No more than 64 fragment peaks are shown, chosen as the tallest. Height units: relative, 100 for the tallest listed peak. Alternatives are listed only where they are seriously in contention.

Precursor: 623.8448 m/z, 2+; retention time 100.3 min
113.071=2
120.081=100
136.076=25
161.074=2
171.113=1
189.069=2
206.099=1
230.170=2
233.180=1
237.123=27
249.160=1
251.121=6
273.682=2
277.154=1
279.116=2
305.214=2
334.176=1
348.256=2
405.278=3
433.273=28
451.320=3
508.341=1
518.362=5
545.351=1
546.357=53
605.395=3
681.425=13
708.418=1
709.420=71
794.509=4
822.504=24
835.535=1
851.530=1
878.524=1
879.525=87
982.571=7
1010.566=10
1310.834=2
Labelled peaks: immonium F 120.081 | immonium Y 136.076 | GM-CO internal 161.074 | LG internal 171.113 | GM internal 189.069 | y2 237.123 | LY-CO internal 249.160 | MF-CO internal 251.121 | LY internal 277.154 | MF internal 279.116 | tag ion 305.214 | YLG internal 334.176 | a1 405.278 | b1 433.273 | a2 518.362 | b2 546.357 | a3 681.425 | b3 709.420 | a4 794.509 | b4 822.504 | a5 851.530 | b5 879.525 | a6 982.571 | b6 1010.566
Proposed peptide: (tmtpro)-QLYLGMFA, very strong
Modifications: a TMTpro tag on the N-terminus
Calculated monoisotopic mass: 1245.6752 Da
Mass error: -0.1 ppm
Cleavages seen: 6 of 7
From protein: Tetratricopeptide repeat protein 9C (Ttc9c, Q6P5P3)
Residues: 164-171
Organism: Rattus norvegicus
Measured neutral mass: 1245.675 Da

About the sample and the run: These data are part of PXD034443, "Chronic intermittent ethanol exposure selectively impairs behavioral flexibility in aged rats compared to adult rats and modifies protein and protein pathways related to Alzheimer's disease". Sample organism: Rattus norvegicus. Conditions of this sample: material: hippocampus; time: aged (70 weeks old at start); tmt mix: ethanol gavage and water gavage rats; fraction: 16. For digestion, trypsin was used. The measurements were made on Q Exactive HF.